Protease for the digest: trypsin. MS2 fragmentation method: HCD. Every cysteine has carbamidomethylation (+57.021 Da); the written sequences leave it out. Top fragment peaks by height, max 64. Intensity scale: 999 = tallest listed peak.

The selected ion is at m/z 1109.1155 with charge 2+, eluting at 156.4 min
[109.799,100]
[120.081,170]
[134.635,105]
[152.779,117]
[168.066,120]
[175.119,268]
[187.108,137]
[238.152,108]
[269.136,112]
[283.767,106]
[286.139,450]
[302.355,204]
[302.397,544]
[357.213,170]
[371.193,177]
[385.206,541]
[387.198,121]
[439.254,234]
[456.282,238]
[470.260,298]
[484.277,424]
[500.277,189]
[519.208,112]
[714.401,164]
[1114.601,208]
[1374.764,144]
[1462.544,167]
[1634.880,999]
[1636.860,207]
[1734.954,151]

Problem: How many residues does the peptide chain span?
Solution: It has 20 residues.

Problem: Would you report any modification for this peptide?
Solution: No, none.

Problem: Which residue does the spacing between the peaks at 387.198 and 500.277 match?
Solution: gap=113.079; residue=leucine or isoleucine (L/I); residue mass=113.084

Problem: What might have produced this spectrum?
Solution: GIDVVVPYFISALETILPDR - 99%

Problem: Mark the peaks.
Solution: y(14) 1634.880, b(4) 385.206, b(3) 286.139, b(5) 484.277, y(1) 175.119, a(5) 456.282, int. ILPD 439.254, y(10) 1114.601, y(4) 500.277, immonium F 120.081, a(4) 357.213, y(6) 714.401, b(13) 1374.764, y(3) 387.198

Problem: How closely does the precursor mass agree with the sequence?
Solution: Referenced to the computed m/z of 1109.1119, the error is +3.2 ppm.

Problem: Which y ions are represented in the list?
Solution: y1, y3, y4, y6, y10 and y14.

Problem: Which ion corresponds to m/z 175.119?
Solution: The m/z 175.119 peak is y(1), meaning the last residue (R), charge 1+.

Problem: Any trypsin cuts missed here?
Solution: Zero.